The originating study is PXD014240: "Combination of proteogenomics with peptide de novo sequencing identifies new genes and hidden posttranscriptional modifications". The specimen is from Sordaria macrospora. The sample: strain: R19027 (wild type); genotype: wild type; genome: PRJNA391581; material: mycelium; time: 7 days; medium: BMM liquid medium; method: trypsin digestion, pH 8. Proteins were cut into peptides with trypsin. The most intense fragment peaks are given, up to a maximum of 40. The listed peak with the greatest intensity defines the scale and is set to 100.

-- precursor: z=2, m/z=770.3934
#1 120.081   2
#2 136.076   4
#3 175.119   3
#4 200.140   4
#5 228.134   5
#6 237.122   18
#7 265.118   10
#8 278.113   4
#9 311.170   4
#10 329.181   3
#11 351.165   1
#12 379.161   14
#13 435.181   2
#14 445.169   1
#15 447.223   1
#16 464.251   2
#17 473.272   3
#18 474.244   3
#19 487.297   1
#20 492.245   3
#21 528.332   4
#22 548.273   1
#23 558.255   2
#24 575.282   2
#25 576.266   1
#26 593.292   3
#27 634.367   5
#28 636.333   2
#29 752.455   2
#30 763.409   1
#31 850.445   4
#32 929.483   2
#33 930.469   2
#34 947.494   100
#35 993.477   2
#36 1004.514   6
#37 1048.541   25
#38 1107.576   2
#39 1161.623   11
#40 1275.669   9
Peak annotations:
y1: 175.119
y4: 487.297
y5: 634.367
y6: 763.409
y7: 850.445
y8: 947.494
y9: 1048.541
y10: 1161.623
y11: 1275.669
b2: 265.118
b3: 379.161
b4: 492.245
b5: 593.292
y8-18: 929.483
y8-17: 930.469
b5-18: 575.282
b5-17: 576.266
a2: 237.122
a3: 351.165
a4: 464.251
internal-NL-28: 200.140
internal-NL: 228.134
internal-YN: 278.113
internal-NLT-18: 311.170
internal-NLT: 329.181
F immonium: 120.081
Y immonium: 136.076
Ranking:
1. TYNLTPSEFAQLR 99%
Calculated mass: 1538.7729 Da; Precursor error: -0.4 ppm; Backbone bonds with an ion: 9 of 12; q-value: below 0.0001; Organism: Sordaria macrospora; Precursor neutral mass: 1538.772 Da